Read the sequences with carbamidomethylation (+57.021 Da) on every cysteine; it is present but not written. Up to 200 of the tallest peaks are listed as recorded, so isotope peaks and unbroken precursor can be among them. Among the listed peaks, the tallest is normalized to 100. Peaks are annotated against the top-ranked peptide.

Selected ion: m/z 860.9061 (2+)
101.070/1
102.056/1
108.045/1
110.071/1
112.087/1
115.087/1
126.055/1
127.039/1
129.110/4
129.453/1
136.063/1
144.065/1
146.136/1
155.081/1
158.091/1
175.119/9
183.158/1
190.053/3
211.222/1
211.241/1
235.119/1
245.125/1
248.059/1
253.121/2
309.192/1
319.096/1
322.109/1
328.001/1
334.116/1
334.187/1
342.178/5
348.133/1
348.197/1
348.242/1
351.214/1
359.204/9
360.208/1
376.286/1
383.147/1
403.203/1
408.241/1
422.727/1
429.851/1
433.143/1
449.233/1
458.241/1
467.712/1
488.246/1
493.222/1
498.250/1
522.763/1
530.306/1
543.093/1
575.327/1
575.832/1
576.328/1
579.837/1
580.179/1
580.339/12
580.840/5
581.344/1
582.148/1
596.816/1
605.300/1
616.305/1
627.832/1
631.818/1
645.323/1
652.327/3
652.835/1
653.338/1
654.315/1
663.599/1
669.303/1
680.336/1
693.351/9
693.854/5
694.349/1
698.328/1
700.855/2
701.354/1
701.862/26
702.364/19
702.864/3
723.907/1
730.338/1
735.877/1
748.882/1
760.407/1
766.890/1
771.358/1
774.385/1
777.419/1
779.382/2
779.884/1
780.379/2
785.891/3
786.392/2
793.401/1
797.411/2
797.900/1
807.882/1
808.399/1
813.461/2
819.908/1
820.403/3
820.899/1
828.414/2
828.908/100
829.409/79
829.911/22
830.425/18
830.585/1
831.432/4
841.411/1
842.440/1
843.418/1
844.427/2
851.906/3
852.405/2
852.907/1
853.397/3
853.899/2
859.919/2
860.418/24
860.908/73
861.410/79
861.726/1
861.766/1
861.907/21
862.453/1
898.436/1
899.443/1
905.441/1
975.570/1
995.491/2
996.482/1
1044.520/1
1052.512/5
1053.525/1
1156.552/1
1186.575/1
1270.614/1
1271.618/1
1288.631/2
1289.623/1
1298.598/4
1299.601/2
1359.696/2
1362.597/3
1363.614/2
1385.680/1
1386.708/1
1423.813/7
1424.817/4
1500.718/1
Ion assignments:
y1 175.119
y3 359.204
y4 488.246
y6 616.305
y9 898.436
y10 995.491
y10++ 498.250
y11 1052.512
y14++ 701.862
b1 190.053
b2 319.096
b5 669.303
y1-NH3 158.091
y2-NH3 245.125
y3-NH3 342.178
y13-NH3 1288.631
y14-NH3 1385.680
y14-NH3++ 693.351
b5-CH4SO 605.300
p-CH4SO++ 828.908
p-H2O++ 851.906
p++ 860.908
int(PPR) 351.214
int(PRGPPA) 576.328
Imm-E 102.056
Imm-R-NH3 112.087
y3 13C 360.208
y14-NH3++ 13C 693.854
y14++ 13C 702.364
y14++ 13C2 702.864
p-CH4SO++ 13C 829.409
p-CH4SO++ 13C2 829.911
p-H2O++ 13C 852.405
p-H2O++ 13C2 852.907
p++ 13C 861.410
p++ 13C2 861.907
y9 13C 899.443
y11 13C 1053.525
y13-NH3 13C 1289.623
Candidate: (ac)-M(ox)EPPRGPPANGAEPSR, probability 99%
Theoretical neutral mass: 1719.7999 Da | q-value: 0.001 | Protein's organism: Homo sapiens | Neutral mass: 1719.798 Da | Order taken from the database: P3-R5, P8-N10, G11-A12, P14-S15

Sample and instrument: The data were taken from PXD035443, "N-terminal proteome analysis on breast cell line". Sample source (organism): Homo sapiens. Experimental condition: material: cells; extract: N-terminal peptide enrichment; fraction: high-pH reversed-phase fraction 04. The proteins underwent trypsin digestion. Instrument: Q Exactive; fragmentation: HCD.